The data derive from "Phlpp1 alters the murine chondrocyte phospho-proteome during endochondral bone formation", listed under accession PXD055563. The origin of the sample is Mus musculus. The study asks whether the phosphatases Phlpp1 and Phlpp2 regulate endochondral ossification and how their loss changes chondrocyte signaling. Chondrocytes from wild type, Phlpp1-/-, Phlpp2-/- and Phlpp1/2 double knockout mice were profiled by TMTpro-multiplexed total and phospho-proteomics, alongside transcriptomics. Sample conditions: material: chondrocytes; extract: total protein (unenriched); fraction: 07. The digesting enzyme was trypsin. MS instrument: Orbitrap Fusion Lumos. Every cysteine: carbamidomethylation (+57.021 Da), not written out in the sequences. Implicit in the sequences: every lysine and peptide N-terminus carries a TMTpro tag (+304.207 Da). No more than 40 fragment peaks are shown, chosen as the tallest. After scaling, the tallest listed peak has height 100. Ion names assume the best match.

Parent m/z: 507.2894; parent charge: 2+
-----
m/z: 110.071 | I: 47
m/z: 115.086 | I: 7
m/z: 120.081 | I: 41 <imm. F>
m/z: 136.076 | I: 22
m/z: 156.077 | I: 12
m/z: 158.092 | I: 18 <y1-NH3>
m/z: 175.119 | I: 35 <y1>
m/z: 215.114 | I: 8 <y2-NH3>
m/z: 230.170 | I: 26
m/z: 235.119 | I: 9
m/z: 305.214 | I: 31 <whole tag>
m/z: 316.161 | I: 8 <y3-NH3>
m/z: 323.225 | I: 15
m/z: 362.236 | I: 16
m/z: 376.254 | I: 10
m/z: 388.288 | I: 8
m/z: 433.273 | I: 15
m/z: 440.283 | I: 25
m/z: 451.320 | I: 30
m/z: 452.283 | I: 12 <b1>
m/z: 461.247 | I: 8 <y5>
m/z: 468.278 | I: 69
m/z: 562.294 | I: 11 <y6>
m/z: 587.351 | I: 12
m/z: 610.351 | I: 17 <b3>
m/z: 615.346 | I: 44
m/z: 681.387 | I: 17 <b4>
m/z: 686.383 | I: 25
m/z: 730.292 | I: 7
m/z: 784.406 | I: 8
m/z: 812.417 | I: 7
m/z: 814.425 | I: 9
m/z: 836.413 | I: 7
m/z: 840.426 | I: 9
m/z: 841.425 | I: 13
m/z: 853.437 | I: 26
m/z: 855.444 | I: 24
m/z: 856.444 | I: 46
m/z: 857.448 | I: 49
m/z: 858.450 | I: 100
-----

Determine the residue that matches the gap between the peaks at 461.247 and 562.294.
The separation is 101.047, consistent with threonine (T) at residue mass 101.048.

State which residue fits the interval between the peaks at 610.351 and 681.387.
The gap is 71.036, which matches alanine (A), residue mass 71.037.

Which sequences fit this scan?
{"FTGATGR": 0.99}

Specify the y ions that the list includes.
y1, y5 and y6.

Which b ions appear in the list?
b1, b3 and b4.

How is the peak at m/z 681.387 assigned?
The peak at m/z 681.387 is the ion b4, which here means the first 4 residues (FTGA), charge 1+.